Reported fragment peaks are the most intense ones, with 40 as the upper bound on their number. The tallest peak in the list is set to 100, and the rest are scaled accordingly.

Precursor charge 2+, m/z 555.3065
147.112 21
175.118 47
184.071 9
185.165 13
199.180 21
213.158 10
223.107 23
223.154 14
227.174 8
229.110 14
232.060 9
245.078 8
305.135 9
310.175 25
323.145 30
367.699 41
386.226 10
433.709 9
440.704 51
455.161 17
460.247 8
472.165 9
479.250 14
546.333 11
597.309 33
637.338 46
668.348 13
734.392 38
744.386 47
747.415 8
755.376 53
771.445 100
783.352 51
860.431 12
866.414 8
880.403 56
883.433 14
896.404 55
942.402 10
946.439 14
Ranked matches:
#1 LLQSAHAVDR (99%)
PTMs: none
Formula: C47H80N16O15
Monoisotopic mass: 1108.5989 Da
Error: -0.4 ppm
Intensity explained: 22%
Backbone bonds with an ion: 6 of 9
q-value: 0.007
Neutral mass: 1108.598 Da
Order taken from the database: A7-D9
Annotated peaks: y1 (175.12); a2 (199.18); b2 (227.17); y8-17^2 (433.71); y4 (460.25); y5 (597.31); y6 (668.35); y7 (755.38); y8-17 (866.41); y8 (883.43)

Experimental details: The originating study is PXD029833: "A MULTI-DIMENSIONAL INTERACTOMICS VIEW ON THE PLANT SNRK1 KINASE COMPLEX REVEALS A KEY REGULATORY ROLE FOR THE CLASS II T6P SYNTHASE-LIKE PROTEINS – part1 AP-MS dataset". Sample from Arabidopsis thaliana. Protease used: trypsin.